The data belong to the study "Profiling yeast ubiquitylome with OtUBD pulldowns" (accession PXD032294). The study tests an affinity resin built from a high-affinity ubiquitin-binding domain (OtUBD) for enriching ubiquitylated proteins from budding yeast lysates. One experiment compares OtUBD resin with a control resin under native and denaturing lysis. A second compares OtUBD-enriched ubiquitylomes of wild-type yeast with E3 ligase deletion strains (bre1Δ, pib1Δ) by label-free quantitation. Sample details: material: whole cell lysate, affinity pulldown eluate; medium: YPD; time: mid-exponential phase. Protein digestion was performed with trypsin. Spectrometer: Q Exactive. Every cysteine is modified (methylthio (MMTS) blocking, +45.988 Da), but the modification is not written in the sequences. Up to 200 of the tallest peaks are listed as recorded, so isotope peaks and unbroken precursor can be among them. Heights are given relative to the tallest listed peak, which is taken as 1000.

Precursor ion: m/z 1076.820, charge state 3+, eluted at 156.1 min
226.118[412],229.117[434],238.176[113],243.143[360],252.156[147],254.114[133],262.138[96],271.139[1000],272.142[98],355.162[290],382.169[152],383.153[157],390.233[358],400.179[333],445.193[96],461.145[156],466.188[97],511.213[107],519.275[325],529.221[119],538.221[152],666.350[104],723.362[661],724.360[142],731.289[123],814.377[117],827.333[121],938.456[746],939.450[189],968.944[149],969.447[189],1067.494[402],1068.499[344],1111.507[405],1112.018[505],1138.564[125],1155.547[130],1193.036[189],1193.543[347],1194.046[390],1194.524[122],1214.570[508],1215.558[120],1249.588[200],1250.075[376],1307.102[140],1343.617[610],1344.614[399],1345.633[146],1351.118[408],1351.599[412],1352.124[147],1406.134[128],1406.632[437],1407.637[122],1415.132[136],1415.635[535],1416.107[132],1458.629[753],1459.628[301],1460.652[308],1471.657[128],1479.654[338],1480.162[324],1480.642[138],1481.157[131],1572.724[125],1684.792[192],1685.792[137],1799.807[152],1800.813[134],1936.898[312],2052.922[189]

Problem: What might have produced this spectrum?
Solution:
#1 GNVEESDLYGIDHDLIDEFESQGFEKDK	high

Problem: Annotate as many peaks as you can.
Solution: 229.12 is int. VE; 243.14 is a3; 254.11 is b3-NH3; 262.14 is y2; 271.14 is b3; 272.14 is b3 13C; 382.17 is b4-H2O; 383.15 is b4-NH3; 390.23 is y3; 400.18 is b4; 445.19 is int. VEES; 461.15 is int. EESD; 511.21 is b5-H2O; 519.28 is y4; 529.22 is b5; 666.35 is y5; 723.36 is y6; 724.36 is y6 13C; 731.29 is b7; 827.33 is b8-NH3; 938.46 is y8; 968.94 is y16²⁺; 969.45 is y16²⁺ 13C; 1067.49 is y9; 1068.50 is y9 13C; 1111.51 is y19²⁺; 1112.02 is y19²⁺ 13C; 1193.04 is y20²⁺; 1193.54 is y20²⁺ 13C; 1194.05 is y20²⁺ 13C2; 1214.57 is y10; 1249.59 is y21²⁺; 1307.10 is y22²⁺; 1343.62 is y11; 1344.61 is y11 13C; 1406.13 is y24-H2O²⁺; 1406.63 is y24-NH3²⁺; 1415.13 is y24²⁺; 1458.63 is y12; 1459.63 is y12 13C; 1479.65 is y25²⁺; 1480.16 is y25²⁺ 13C; 1684.79 is y14; 1685.79 is y14 13C; 1799.81 is y15; 1800.81 is y15 13C; 1936.90 is y16

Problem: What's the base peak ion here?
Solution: m/z 271.139 is b3: the first 3 residues (GNV), charge 1+.

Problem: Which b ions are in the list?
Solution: b3, b4, b5 and b7.

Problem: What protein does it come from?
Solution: Ubiquitin-conjugating enzyme E2 1 (UBC1, P21734), residues 158 to 185.

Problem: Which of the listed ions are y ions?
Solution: y2, y3, y4, y5, y6, y8, y9, y10, y11, y12, y14, y15, y16, y19, y20, y21, y22, y24 and y25.